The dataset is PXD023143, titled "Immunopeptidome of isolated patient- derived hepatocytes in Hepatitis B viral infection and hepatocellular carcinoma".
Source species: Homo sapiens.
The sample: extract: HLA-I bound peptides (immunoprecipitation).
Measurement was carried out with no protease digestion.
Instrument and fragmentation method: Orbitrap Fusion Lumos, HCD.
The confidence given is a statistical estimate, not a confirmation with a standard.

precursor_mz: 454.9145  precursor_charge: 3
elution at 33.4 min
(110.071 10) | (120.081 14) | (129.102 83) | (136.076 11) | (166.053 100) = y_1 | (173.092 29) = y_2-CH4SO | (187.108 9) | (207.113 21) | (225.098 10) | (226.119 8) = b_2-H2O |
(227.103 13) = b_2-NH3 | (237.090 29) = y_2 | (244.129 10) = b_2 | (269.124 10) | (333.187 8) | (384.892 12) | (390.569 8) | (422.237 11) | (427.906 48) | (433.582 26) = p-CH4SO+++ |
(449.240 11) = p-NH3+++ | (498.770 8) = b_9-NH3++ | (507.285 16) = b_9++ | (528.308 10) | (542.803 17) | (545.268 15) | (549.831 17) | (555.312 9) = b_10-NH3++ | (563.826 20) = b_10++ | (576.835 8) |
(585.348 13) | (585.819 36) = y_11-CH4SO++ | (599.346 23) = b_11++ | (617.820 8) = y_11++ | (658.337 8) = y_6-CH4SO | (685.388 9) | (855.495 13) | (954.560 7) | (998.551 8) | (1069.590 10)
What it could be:
1) KDVGLKKEDIAM(ox) [fairly confident]
Modifications: oxidation on M12 | Error: -0.6 ppm | Matched intensity: 48% | Bonds covered: 5 of 11 | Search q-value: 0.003 | Source protein: Acetyl-CoA acetyltransferase, mitochondrial (ACAT1, P24752) | Protein's organism: Homo sapiens | Neutral mass: 1361.722 Da